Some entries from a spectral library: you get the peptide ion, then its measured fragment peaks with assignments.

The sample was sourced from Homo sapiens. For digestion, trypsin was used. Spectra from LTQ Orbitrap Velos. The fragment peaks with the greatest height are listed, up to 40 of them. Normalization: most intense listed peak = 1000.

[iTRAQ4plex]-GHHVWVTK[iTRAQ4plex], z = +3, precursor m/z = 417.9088
[
[110.071, 394] [imm. H]
[127.086, 51]
[130.065, 46]
[145.107, 67]
[159.091, 293] [imm. W]
[163.118, 36]
[170.060, 39]
[187.086, 39]
[209.139, 57]
[216.633, 38]
[224.630, 206]
[238.627, 542] [b3++]
[241.133, 48]
[258.160, 148] [internal VW-CO]
[274.164, 248]
[286.155, 89] [internal VW]
[288.162, 165] [b4++]
[291.214, 429] [y1]
[311.194, 113] [a2]
[330.695, 58] [y4-NH3++]
[339.189, 701] [b2]
[348.236, 45]
[359.206, 82]
[367.204, 43]
[374.251, 55] [y2-H2O]
[381.201, 56] [b5++]
[392.262, 1000] [y2]
[430.242, 50]
[432.259, 41]
[444.596, 65]
[448.253, 411] [a3]
[454.277, 49]
[473.320, 46] [y3-H2O]
[476.248, 697] [b3]
[491.330, 572] [y3]
[547.322, 50] [a4]
[554.312, 91]
[555.333, 37]
[575.316, 157] [b4]
[677.410, 393] [y4]
]
Certainty: almost certain

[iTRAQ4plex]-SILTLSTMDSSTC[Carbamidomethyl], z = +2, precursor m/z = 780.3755
[
[104.053, 102] [imm. M]
[133.043, 180] [imm. C(cam)]
[136.076, 48]
[143.082, 41]
[145.108, 72] [intact tag]
[153.066, 62]
[162.022, 207]
[171.077, 91] [internal ST-H2O]
[179.049, 960] [y1]
[183.149, 63]
[189.087, 51] [internal ST]
[203.066, 53] [internal DS]
[204.147, 59] [a1]
[205.101, 56] [internal TM-CO]
[219.044, 142]
[232.142, 370] [b1]
[233.094, 46] [internal TM]
[247.075, 62] [internal MD]
[254.077, 46]
[262.086, 91] [y2-H2O]
[280.096, 416] [y2]
[291.216, 114]
[317.231, 147] [a2]
[327.215, 59] [b2-H2O]
[331.107, 197]
[345.226, 594] [b2]
[348.123, 53] [internal TMD]
[349.118, 46] [y3-H2O]
[430.315, 201] [a3]
[458.310, 505] [b3]
[478.243, 75]
[515.329, 120]
[541.347, 1000] [b4-H2O]
[559.358, 231] [b4]
[567.255, 56]
[577.311, 55]
[654.432, 171] [b5-H2O]
[672.441, 102] [b5]
[741.463, 164] [b6-H2O]
[824.499, 65]
]
Certainty: almost certain

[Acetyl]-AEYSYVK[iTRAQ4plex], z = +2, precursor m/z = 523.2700
[
[102.054, 232] [imm. E]
[119.048, 28]
[129.054, 21]
[130.049, 30]
[136.075, 1000] [imm. Y]
[145.107, 61] [intact tag]
[178.086, 31]
[188.070, 18]
[202.085, 17]
[205.096, 21]
[223.107, 241] [internal YS-CO]
[228.182, 26]
[233.091, 27] [internal YS-H2O]
[235.143, 51]
[243.096, 175] [b2]
[246.193, 49]
[247.107, 105]
[251.101, 115] [internal YS]
[265.117, 96] [internal EY-CO]
[274.187, 18] [y1-NH3]
[275.102, 99] [internal EY-H2O]
[289.212, 15]
[290.214, 18]
[291.214, 925] [y1]
[293.112, 11] [internal EY]
[301.198, 36]
[344.123, 98]
[362.133, 64]
[372.272, 11] [y2-H2O]
[378.165, 19] [a3]
[389.282, 16]
[396.154, 18]
[400.267, 20]
[406.158, 14] [b3]
[475.179, 19] [b4-H2O]
[479.190, 27]
[553.344, 172] [y3]
[622.364, 16] [y4-H2O]
[640.376, 204] [y4]
[803.437, 19] [y5]
]
Certainty: almost certain